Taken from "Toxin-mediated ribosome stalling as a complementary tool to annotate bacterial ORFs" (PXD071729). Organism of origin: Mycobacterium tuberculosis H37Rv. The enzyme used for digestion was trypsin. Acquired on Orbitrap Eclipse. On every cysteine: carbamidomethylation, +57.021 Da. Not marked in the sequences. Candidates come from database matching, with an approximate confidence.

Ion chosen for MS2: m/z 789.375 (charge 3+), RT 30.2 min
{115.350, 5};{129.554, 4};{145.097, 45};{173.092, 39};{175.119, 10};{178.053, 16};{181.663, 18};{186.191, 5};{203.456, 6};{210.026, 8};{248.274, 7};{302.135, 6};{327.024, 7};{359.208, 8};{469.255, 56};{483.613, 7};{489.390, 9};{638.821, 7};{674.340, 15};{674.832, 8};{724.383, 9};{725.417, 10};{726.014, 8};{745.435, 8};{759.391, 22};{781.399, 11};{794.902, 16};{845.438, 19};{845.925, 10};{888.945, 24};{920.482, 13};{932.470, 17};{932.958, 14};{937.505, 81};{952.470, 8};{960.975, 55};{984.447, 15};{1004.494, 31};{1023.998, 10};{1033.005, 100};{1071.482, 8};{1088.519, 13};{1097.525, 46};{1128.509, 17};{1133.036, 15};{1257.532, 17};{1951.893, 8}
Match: TAEGSGSSTAAVASHDPSHTRPSR
Confidence in the match: almost certain, 99%
Mods: none | Calculated monoisotopic mass: 2365.1007 Da | Explained intensity: 74% | Cleavages seen: 15 of 23 | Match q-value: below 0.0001 | Taxon: Mycobacterium tuberculosis | Neutral mass: 2365.103 Da
Fragment assignments: a(2) at 145.097, b(2) at 173.092, y(1) at 175.119, b(3) at 302.135, y(3) at 359.208, y(8)++ at 469.255, y(11)++ at 638.821, y(12)++ at 674.340, y(14)++ at 759.391, y(15)++ at 794.902, y(16)++ at 845.438, y(17)++ at 888.945, y(8)-NH3 at 920.482, y(18)++ at 932.470, y(8) at 937.505, y(19)-NH3++ at 952.470, y(19)++ at 960.975, y(20)++ at 1004.494, y(21)-H2O++ at 1023.998, y(21)++ at 1033.005, y(22)-H2O++ at 1088.519, y(22)++ at 1097.525, y(23)++ at 1133.036